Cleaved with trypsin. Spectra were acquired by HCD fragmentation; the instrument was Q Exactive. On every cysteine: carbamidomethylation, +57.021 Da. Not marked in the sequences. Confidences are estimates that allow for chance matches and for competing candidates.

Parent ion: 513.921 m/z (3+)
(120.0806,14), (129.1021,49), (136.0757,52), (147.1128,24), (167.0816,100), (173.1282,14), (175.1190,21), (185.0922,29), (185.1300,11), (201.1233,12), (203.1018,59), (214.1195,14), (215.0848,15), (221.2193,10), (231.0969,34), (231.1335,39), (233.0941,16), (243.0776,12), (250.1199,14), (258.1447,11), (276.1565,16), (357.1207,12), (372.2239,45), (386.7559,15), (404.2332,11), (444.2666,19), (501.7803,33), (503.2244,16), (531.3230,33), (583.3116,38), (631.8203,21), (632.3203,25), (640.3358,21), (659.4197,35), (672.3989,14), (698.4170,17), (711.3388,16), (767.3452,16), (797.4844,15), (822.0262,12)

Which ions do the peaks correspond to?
{"136.0757": "imm(Y)", "175.1190": "y1", "233.0941": "a2", "243.0776": "b2-18", "357.1207": "b3-18", "386.7559": "y6(2+)", "444.2666": "y7(2+)", "501.7803": "y8(2+)", "531.3230": "y4", "583.3116": "y9(2+)", "631.8203": "y10-17(2+)", "632.3203": "y10-17(2+) isotope", "640.3358": "y10(2+)", "659.4197": "y5"}

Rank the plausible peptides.
- EMNYDDLKKVER 99%

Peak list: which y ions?
y1, y4, y5, y6, y7, y8, y9 and y10.

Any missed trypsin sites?
The chain stayed uncut after K8 and K9, which makes 2.

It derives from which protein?
Probable protein phosphatase 2C 68 (PP2C68, Q84JD5, Arabidopsis thaliana), residues 331 to 342; number of other genes with the same peptide: 3.